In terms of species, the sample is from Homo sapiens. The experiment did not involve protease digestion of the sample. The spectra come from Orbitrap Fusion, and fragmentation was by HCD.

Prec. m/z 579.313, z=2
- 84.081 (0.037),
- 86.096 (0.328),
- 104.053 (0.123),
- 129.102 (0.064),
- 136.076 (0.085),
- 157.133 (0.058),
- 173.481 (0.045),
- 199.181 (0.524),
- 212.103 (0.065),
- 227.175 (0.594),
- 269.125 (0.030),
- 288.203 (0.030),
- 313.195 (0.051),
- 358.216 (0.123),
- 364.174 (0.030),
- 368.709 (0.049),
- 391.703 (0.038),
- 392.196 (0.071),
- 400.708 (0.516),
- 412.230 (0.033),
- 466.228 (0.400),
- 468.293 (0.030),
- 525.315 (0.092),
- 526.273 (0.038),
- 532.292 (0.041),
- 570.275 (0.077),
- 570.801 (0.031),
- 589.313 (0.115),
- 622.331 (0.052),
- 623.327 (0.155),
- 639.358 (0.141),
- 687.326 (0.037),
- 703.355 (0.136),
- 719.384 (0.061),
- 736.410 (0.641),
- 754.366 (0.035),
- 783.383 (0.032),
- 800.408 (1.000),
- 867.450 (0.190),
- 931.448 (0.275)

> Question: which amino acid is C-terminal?
Leucine or isoleucine (L/I)

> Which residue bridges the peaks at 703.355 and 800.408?
That is a gap of 97.053, so it matches proline (P) (residue mass 97.053).

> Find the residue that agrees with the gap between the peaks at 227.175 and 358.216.
Subtraction gives 131.041, which matches the residue mass of methionine (M) (131.040).

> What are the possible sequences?
  LLMPNGPM[+15.9949]RI (99%)

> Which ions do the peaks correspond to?
immonium L/I (86.096) | immonium M (104.053) | a2 (199.181) | int. PN (212.103) | b2 (227.175) | int. PNG (269.125) | y2 (288.203) | b3 (358.216) | y7-CH4SO++ (368.709) | y7-NH3++ (392.196) | y7++ (400.708) | y8++ (466.228) | y4-CH4SO (468.293) | y5-CH4SO (525.315) | y4 (532.292) | prec-NH3++ (570.801) | y5 (589.313) | y6-CH4SO (639.358) | y6 (703.355) | y7-CH4SO (736.410) | y7-NH3 (783.383) | y7 (800.408) | y8-CH4SO (867.450) | y8 (931.448)

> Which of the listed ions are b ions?
b2 and b3.